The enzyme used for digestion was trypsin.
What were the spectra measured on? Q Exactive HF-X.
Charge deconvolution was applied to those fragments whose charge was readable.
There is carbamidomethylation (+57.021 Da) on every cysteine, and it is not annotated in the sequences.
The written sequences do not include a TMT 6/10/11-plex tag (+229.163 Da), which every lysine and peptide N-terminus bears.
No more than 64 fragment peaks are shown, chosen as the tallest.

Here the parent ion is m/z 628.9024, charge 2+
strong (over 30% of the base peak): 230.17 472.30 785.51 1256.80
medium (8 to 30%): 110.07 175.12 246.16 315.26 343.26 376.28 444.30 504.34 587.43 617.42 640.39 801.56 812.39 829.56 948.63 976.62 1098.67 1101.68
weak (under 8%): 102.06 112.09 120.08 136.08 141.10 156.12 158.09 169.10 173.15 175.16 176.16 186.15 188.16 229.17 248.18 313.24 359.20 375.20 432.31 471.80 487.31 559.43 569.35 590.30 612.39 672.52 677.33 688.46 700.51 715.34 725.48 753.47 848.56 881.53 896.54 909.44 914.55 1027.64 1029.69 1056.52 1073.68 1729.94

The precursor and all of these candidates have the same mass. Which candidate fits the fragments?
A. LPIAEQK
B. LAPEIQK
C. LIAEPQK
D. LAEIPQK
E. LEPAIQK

E fits best.

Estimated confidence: firm, 99%
Peak identities: [(102.06, "imm(E)"), (230.17, "whole tag"), (315.26, "a1"), (343.26, "b1"), (376.28, "y1"), (444.30, "a2"), (472.30, "b2"), (487.31, "y2-NH3"), (504.34, "y2"), (569.35, "b3"), (612.39, "a4"), (617.42, "y3"), (640.39, "b4"), (688.46, "y4"), (725.48, "a5"), (753.47, "b5"), (785.51, "y5"), (881.53, "b6"), (896.54, "y6-H2O"), (914.55, "y6"), (1256.80, "parent")]